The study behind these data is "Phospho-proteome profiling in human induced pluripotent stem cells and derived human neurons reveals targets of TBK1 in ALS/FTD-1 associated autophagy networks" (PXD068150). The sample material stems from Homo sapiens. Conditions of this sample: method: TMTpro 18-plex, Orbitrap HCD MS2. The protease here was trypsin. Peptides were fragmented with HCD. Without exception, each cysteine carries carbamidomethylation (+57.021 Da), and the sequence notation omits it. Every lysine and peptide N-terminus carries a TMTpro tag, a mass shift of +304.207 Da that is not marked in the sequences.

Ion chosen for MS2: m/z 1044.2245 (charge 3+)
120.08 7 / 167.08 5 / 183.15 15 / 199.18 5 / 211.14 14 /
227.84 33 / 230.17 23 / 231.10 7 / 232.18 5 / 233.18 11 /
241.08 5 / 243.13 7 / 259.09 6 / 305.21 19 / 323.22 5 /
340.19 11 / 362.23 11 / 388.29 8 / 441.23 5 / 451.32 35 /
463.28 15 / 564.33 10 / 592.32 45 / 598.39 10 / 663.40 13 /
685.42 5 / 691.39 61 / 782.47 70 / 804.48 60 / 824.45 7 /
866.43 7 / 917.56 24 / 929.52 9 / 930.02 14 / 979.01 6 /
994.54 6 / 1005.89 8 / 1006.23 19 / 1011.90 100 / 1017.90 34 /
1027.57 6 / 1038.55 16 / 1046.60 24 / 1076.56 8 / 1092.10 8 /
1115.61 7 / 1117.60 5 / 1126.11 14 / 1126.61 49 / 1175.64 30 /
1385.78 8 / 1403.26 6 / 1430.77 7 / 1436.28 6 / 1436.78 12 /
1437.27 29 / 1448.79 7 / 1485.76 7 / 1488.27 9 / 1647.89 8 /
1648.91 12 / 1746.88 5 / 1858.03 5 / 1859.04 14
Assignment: GTEVLLEEPLPLETARES[+79.9663]PSFK (90%); GTEVLLEEPLPLET[+79.9663]ARESPSFK (5%)
Same sequence; the site is what is uncertain.
Modifications: phosphorylation on S18
Elemental formula: C125[13C]14H227N28[15N]4O46P
Error: +0.7 ppm
Bond coverage: 13 of 21
Protein: Zinc finger protein 263 (ZNF263, O14978)
Protein's organism: Homo sapiens
Marked peaks (best match): 451.32 y(1)+ | 598.39 y(2)+ | 685.42 y(3)+ | 782.47 y(4)+ | 362.23 b(1)+ | 463.28 b(2)+ | 592.32 b(3)+ | 691.39 b(4)+ | 804.48 b(5)+ | 917.56 b(6)+ | 1046.60 b(7)+ | 1175.64 b(8)+ | 1385.78 b(10)+ | 1647.89 y(12)-H3PO4+ | 824.45 y(12)-H3PO4++ | 1858.03 y(14)-H3PO4+ | 929.52 y(14)-H3PO4++ | 1126.11 b(18)-H3PO4++ | 564.33 a(3)+ | 663.40 a(4)+ | 1038.55 prec-NH3+++ | 183.15 int(PL-CO) | 211.14 int(PL) | 231.10 int(TE) | 241.08 int(EE-H2O) | 243.13 int(LE) | 259.09 int(EE) | 340.19 int(EPL) | 441.23 int(PLET) | 120.08 imm. F | 305.21 tag ion | 930.02 y(14)-H3PO4++ 13C | 1648.91 y(12)-H3PO4+ 13C